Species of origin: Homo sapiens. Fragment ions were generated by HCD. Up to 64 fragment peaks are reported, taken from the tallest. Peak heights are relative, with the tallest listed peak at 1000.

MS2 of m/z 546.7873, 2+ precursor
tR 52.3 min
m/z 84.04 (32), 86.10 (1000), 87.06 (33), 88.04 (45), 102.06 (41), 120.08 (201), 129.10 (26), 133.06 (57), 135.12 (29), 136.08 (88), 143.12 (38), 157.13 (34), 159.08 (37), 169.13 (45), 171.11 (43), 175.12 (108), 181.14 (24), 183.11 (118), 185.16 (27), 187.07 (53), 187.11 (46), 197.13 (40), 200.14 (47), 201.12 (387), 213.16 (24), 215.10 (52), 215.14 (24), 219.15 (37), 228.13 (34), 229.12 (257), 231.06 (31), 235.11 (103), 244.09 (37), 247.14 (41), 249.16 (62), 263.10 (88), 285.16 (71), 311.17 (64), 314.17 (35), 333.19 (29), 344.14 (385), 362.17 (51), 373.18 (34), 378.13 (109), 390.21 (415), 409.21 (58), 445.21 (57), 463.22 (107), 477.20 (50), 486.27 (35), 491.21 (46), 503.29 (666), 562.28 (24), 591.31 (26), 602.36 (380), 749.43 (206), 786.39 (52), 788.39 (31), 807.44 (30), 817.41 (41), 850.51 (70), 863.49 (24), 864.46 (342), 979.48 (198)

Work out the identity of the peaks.
175.12,y1 +R
333.19,y3 +SA
390.21,y4 +G
503.29,y5 +L
602.36,y6 +V
749.43,y7 +F
864.46,y8 +D
979.48,y9 +D
229.12,b2 +LD
344.14,b3 +D
491.21,b4 +F
373.18,y4-NH3
486.27,y5-NH3
201.12,a2
463.22,a4
143.12,internal LG-CO
159.08,internal SA
171.11,internal LG
185.16,internal VL-CO
213.16,internal VL
219.15,internal FV-CO
231.06,internal DD
235.11,internal DF-CO
247.14,internal FV
263.10,internal DF
362.17,internal DFV
378.13,internal DDF
477.20,internal DDFV
86.10,immonium L/I
88.04,immonium D
120.08,immonium F

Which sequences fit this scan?
1. LDDFVLGSAR (prob. 0.99)

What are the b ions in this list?
b2, b3 and b4.

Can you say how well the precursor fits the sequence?
Error in ppm: -1.0 (calculated m/z 546.7878).